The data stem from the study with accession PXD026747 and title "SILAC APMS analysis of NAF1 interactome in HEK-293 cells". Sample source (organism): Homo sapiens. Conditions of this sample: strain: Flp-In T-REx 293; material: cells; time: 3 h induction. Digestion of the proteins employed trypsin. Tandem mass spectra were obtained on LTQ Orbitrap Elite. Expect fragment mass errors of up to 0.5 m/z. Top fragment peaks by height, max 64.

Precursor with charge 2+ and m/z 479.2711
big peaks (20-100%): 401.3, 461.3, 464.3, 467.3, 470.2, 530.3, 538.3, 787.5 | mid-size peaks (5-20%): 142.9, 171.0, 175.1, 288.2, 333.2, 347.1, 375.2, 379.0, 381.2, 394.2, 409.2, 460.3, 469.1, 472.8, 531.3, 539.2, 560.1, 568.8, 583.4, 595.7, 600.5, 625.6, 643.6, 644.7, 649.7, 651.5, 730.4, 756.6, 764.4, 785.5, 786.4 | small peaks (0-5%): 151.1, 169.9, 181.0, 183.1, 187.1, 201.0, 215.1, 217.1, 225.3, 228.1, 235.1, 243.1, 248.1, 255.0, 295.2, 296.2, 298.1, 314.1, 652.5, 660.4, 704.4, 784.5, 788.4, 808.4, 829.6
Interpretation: GIGFGDIFK(+4.03)
Reliability: 98%
Alternatives: n/a
PTMs: a SILAC label on K9; Elemental formula: C46H64[2H]4N10O12; Monoisotopic mass: 956.5269 Da; Precursor mass error: +0.8 ppm; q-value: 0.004; From protein: CD2-associated protein (CD2AP, Q9Y5K6); Protein's organism: Homo sapiens; Residues the ladder does not order: G1-I2, G5-I7
Interpreted peaks:
* 470.2 = prec-H2O^2
* 787.5 = y7
* 583.4 = y5
* 171.0 = b2
* 730.4 = y6
* 375.2 = b4
* 228.1 = b3
* 788.4 = y7 isotope
* 660.4 = b7
* 298.1 = y2
* 151.1 = y1